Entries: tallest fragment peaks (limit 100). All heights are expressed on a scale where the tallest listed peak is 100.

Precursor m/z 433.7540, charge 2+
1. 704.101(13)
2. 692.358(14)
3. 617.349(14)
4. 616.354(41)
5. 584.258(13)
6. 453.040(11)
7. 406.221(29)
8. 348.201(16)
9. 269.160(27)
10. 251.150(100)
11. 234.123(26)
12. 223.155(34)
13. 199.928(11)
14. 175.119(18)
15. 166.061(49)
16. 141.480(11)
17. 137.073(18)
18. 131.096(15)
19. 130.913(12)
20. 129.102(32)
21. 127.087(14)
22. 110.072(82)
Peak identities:
ion	m/z
y2	269.160
y3	406.221
y5	616.354
b2	251.150
b3	348.201
a2	223.155
immonium H	110.072
ID: LHPIHHL
How sure: 90%
Also possible: none close
PTMs: none
Elemental formula: C41H63N13O8
Theoretical neutral mass: 865.4923 Da
Mass error: +1.4 ppm
Precursor neutral mass: 865.493 Da
Peptide ends: one end was not made by the enzyme
Order not shown by the fragments: L1-H2, H6-L7

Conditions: The sample is from Physcomitrium patens. Sample details: material: protonema; treatment: low light; mixed genotypes: wild type background (plastid roGFP2 sensor line) and gr1 knockout. Digestion was done with trypsin. Instrument: Q Exactive (fragmentation by HCD).